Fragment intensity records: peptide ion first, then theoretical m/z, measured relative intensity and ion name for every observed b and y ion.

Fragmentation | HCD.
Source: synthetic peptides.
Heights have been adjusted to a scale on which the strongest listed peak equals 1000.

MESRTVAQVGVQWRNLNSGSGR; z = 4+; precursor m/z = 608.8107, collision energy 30
BEGIN PEAKS
1) 175.119 Th / 49 y1
2) 261.090 Th / 75 b2
3) 352.673 Th / 31 b6++
4) 376.194 Th / 50 y4
5) 388.192 Th / 55 b7++
6) 452.221 Th / 157 b8++
7) 463.226 Th / 70 y5
8) 480.752 Th / 52 y9++
9) 530.266 Th / 39 b10++
10) 573.792 Th / 236 y10++
11) 577.269 Th / 92 y6
12) 637.821 Th / 341 y11++
13) 687.355 Th / 247 y12++
14) 704.340 Th / 125 b6
15) 705.357 Th / 67 b19+++
16) 715.866 Th / 1000 y13++
17) 724.718 Th / 203 y20+++
18) 765.400 Th / 428 y14++
19) 767.732 Th / 201 y21+++
20) 775.377 Th / 200 b7
21) 804.396 Th / 49 y8
22) 829.430 Th / 123 y15++
23) 864.948 Th / 57 y16++
24) 903.435 Th / 220 b8
END PEAKS

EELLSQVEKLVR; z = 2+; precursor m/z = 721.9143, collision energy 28
BEGIN PEAKS
1) 175.119 Th / 190 y1
2) 259.092 Th / 473 b2
3) 274.187 Th / 99 y2
4) 372.177 Th / 626 b3
5) 387.271 Th / 137 y3
6) 436.272 Th / 27 y7++
7) 479.788 Th / 200 y8++
8) 485.261 Th / 122 b4
9) 515.366 Th / 181 y4
10) 536.330 Th / 335 y9++
11) 572.293 Th / 50 b5
12) 585.324 Th / 7 b10++
13) 592.872 Th / 663 y10++
14) 644.409 Th / 271 y5
15) 657.393 Th / 142 y11++
16) 700.351 Th / 58 b6
17) 743.477 Th / 346 y6
18) 799.420 Th / 60 b7
19) 871.536 Th / 276 y7
20) 928.462 Th / 34 b8
21) 958.568 Th / 1000 y8
22) 1056.557 Th / 17 b9
23) 1071.652 Th / 325 y9
24) 1169.641 Th / 47 b10
25) 1184.736 Th / 91 y10
26) 1268.710 Th / 67 b11
END PEAKS

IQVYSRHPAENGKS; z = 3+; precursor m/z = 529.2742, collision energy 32
BEGIN PEAKS
1) 106.050 Th / 188 y1
2) 234.145 Th / 52 y2
3) 242.150 Th / 604 b2
4) 291.166 Th / 38 y3
5) 341.218 Th / 77 b3
6) 351.674 Th / 151 y7++
7) 405.209 Th / 80 y4
8) 442.741 Th / 51 b7++
9) 491.267 Th / 19 b8++
10) 526.785 Th / 20 b9++
11) 534.252 Th / 59 y5
12) 541.771 Th / 91 y10++
13) 591.307 Th / 40 b10++
14) 591.314 Th / 40 b5
15) 605.289 Th / 51 y6
16) 623.302 Th / 354 y11++
17) 648.328 Th / 75 b11++
18) 672.836 Th / 1000 y12++
19) 676.839 Th / 185 b12++
20) 702.342 Th / 159 y7
21) 736.866 Th / 324 y13++
22) 740.886 Th / 37 b13++
23) 747.415 Th / 59 b6
24) 884.474 Th / 128 b7
25) 1082.534 Th / 21 y10
END PEAKS

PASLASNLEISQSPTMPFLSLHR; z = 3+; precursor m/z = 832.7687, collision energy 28
BEGIN PEAKS
1) 169.097 Th / 299 b2
2) 175.119 Th / 184 y1
3) 256.129 Th / 154 b3
4) 369.213 Th / 77 b4
5) 435.253 Th / 331 y7++
6) 440.250 Th / 107 b5
7) 500.773 Th / 106 y8++
8) 512.294 Th / 121 y4
9) 599.824 Th / 413 y10++
10) 641.325 Th / 104 b7
11) 643.340 Th / 97 y11++
12) 750.885 Th / 145 y13++
13) 754.409 Th / 204 b8
14) 869.499 Th / 1000 y7
15) 883.452 Th / 336 b9
16) 996.536 Th / 212 b10
17) 1000.540 Th / 226 y8
18) 1029.028 Th / 171 y18++
19) 1064.546 Th / 276 y19++
20) 1101.587 Th / 207 y9
21) 1164.604 Th / 261 y21++
22) 1198.640 Th / 650 y10
23) 1285.672 Th / 234 y11
24) 1298.659 Th / 192 b13
END PEAKS

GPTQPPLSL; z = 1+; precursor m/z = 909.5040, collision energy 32
BEGIN PEAKS
1) 155.081 Th / 21 b2
2) 219.134 Th / 10 y2
3) 256.129 Th / 24 b3
4) 332.218 Th / 4 y3
5) 384.188 Th / 26 b4
6) 429.271 Th / 76 y4
7) 481.241 Th / 21 b5
8) 526.324 Th / 1000 y5
9) 578.293 Th / 3 b6
10) 654.382 Th / 5 y6
11) 691.377 Th / 24 b7
12) 778.409 Th / 24 b8
END PEAKS

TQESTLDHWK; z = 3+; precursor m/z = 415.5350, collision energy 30
BEGIN PEAKS
1) 147.113 Th / 568 y1
2) 230.114 Th / 413 b2
3) 333.192 Th / 518 y2
4) 400.208 Th / 271 y6++
5) 443.725 Th / 276 y7++
6) 470.251 Th / 272 y3
7) 508.246 Th / 300 y8++
8) 572.275 Th / 187 y9++
9) 585.278 Th / 765 y4
10) 698.362 Th / 1000 y5
11) 799.410 Th / 225 y6
12) 886.442 Th / 142 y7
END PEAKS

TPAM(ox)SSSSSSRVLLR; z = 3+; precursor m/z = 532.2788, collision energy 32
BEGIN PEAKS
1) 175.119 Th / 131 y1
2) 199.108 Th / 184 b2
3) 270.145 Th / 132 b3
4) 401.287 Th / 13 y3
5) 415.764 Th / 16 y7++
6) 417.180 Th / 56 b4
7) 459.280 Th / 40 y8++
8) 500.355 Th / 15 y4
9) 502.796 Th / 128 y9++
10) 546.312 Th / 222 y10++
11) 589.828 Th / 1000 y11++
12) 663.346 Th / 586 y12++
13) 698.864 Th / 978 y13++
14) 747.391 Th / 152 y14++
END PEAKS

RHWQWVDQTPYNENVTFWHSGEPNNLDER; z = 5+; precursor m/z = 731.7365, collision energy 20
BEGIN PEAKS
1) 175.119 Th / 29 y1
2) 294.167 Th / 57 b2
3) 304.162 Th / 211 y2
4) 304.656 Th / 36 b4++
5) 397.696 Th / 128 b5++
6) 413.200 Th / 30 b9+++
7) 419.188 Th / 268 y3
8) 429.209 Th / 244 y7++
9) 447.230 Th / 118 b6++
10) 480.247 Th / 33 b3
11) 504.744 Th / 119 b7++
12) 532.273 Th / 83 y4
13) 568.773 Th / 262 b8++
14) 580.934 Th / 177 b13+++
15) 608.305 Th / 113 b4
16) 618.948 Th / 40 b14+++
17) 619.297 Th / 783 b9++
18) 634.287 Th / 92 y11++
19) 646.315 Th / 195 y5
20) 651.971 Th / 74 b15+++
21) 667.823 Th / 34 b10++
22) 749.355 Th / 206 b11++
23) 760.358 Th / 36 y6
24) 794.385 Th / 83 b5
25) 800.861 Th / 216 y13++
26) 806.376 Th / 159 b12++
27) 806.696 Th / 155 y20+++
28) 840.379 Th / 61 y21+++
29) 842.389 Th / 56 b19+++
30) 851.384 Th / 1000 y14++
31) 857.411 Th / 147 y7
32) 870.898 Th / 186 b13++
33) 871.400 Th / 220 b20+++
34) 893.453 Th / 144 b6
35) 900.919 Th / 225 y15++
36) 927.919 Th / 245 b14++
37) 933.421 Th / 79 b22+++
38) 957.940 Th / 293 y16++
39) 977.453 Th / 62 b15++
40) 1008.480 Th / 71 b7
41) 1022.461 Th / 136 y17++
42) 1043.475 Th / 51 y9
43) 1079.483 Th / 142 y18++
44) 1079.496 Th / 142 b26+++
45) 1130.507 Th / 70 y10
46) 1136.538 Th / 33 b8
47) 1161.015 Th / 27 y19++
48) 1209.541 Th / 43 y20++
49) 1237.586 Th / 96 b9
50) 1267.566 Th / 35 y11
END PEAKS

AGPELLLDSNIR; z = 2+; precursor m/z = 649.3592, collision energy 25
BEGIN PEAKS
1) 129.066 Th / 10 b2
2) 175.119 Th / 51 y1
3) 226.119 Th / 48 b3
4) 288.203 Th / 34 y2
5) 355.161 Th / 203 b4
6) 402.246 Th / 48 y3
7) 468.245 Th / 385 b5
8) 472.282 Th / 4 y8++
9) 489.278 Th / 208 y4
10) 536.803 Th / 4 y9++
11) 581.329 Th / 424 b6
12) 585.330 Th / 1000 y10++
13) 604.305 Th / 594 y5
14) 613.841 Th / 109 y11++
15) 694.413 Th / 163 b7
16) 717.389 Th / 982 y6
17) 809.440 Th / 41 b8
18) 830.473 Th / 916 y7
19) 896.472 Th / 10 b9
20) 943.557 Th / 344 y8
21) 1010.515 Th / 6 b10
22) 1072.600 Th / 65 y9
23) 1123.599 Th / 17 b11
24) 1169.652 Th / 14 y10
25) 1226.674 Th / 3 y11
END PEAKS

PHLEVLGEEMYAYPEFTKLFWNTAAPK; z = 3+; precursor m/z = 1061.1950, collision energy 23
BEGIN PEAKS
1) 147.113 Th / 40 y1
2) 235.119 Th / 1000 b2
3) 244.166 Th / 436 y2
4) 315.203 Th / 109 y3
5) 348.203 Th / 179 b3
6) 477.246 Th / 226 b4
7) 487.287 Th / 29 y5
8) 568.276 Th / 33 b10++
9) 576.314 Th / 392 b5
10) 588.332 Th / 48 y10++
11) 601.330 Th / 39 y6
12) 649.808 Th / 69 b11++
13) 685.326 Th / 167 b12++
14) 689.398 Th / 450 b6
15) 712.390 Th / 33 y12++
16) 746.420 Th / 98 b7
17) 766.858 Th / 36 b13++
18) 787.410 Th / 81 y7
19) 825.438 Th / 319 y14++
20) 875.462 Th / 122 b8
21) 906.970 Th / 174 y15++
22) 934.478 Th / 138 y8
23) 942.488 Th / 83 y16++
24) 1004.505 Th / 152 b9
25) 1024.020 Th / 59 y17++
26) 1047.562 Th / 207 y9
27) 1068.011 Th / 38 b18++
28) 1089.540 Th / 78 y18++
29) 1124.553 Th / 89 b19++
30) 1135.545 Th / 116 b10
31) 1154.061 Th / 68 y19++
32) 1198.088 Th / 48 b20++
33) 1218.583 Th / 71 y20++
34) 1247.093 Th / 299 y21++
35) 1276.705 Th / 49 y11
36) 1298.609 Th / 83 b11
37) 1303.635 Th / 196 y22++
38) 1353.170 Th / 76 y23++
39) 1369.646 Th / 133 b12
40) 1417.691 Th / 102 y24++
41) 1532.709 Th / 162 b13
42) 1649.869 Th / 152 y14
END PEAKS